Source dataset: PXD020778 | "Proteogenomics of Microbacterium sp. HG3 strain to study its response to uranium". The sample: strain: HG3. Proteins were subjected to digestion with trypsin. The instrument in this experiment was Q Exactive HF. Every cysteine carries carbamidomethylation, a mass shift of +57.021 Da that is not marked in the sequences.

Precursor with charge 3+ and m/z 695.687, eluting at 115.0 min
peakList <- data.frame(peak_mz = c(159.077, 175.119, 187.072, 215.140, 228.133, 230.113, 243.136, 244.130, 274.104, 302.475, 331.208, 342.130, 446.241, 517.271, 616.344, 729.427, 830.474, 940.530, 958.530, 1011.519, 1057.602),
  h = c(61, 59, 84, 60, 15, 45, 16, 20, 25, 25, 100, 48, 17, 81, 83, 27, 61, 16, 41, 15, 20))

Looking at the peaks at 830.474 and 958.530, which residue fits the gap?
Subtraction gives 128.056, which matches the residue mass of glutamine (Q) (128.059).

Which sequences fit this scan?
DASPEDALTQVQTLVADGVR
Estimated confidence: 0.99

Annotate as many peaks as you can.
159.077 is a2 | 175.119 is y1 | 187.072 is b2 | 215.140 is LT internal | 228.133 is QV internal | 230.113 is TQ internal | 274.104 is b3 | 331.208 is y3 | 342.130 is PED internal | 446.241 is y4 | 517.271 is y5 | 616.344 is y6 | 729.427 is y7 | 830.474 is y8 | 940.530 is y9-H2O | 958.530 is y9 | 1057.602 is y10

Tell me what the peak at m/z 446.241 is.
What appears at m/z 446.241 is y4, namely the last 4 residues (DGVR), charge 1+.

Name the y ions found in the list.
y1, y3, y4, y5, y6, y7, y8, y9 and y10.